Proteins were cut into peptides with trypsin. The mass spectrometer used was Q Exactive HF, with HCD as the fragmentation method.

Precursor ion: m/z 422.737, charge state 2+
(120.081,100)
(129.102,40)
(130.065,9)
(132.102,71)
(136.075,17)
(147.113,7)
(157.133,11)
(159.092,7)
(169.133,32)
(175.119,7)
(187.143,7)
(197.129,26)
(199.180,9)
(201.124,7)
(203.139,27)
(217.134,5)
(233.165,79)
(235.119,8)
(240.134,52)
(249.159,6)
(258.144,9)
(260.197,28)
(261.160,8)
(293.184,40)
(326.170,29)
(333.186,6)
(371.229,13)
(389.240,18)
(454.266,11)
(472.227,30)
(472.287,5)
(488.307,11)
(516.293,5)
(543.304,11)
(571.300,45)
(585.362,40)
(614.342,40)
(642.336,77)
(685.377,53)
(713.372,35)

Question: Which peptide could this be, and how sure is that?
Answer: RWEVAAL - strong, 90%

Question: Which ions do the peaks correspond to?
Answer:
- 642.336: b5
- 132.102: y1
- 685.377: a6
- 571.300: b4
- 614.342: a5
- 713.372: b6
- 472.227: b3
- 203.139: y2
- 543.304: a4
- 159.092: immonium W

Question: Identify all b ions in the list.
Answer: b3, b4, b5 and b6.

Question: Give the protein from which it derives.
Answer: Cytochrome b-c1 complex subunit 2, mitochondrial (Uqcrc2, Q9DB77), residues 148 to 154.

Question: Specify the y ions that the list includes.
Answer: y1 and y2.

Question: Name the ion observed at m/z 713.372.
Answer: The signal at m/z 713.372 is annotated b6: the first 6 residues (RWEVAA), charge 1+.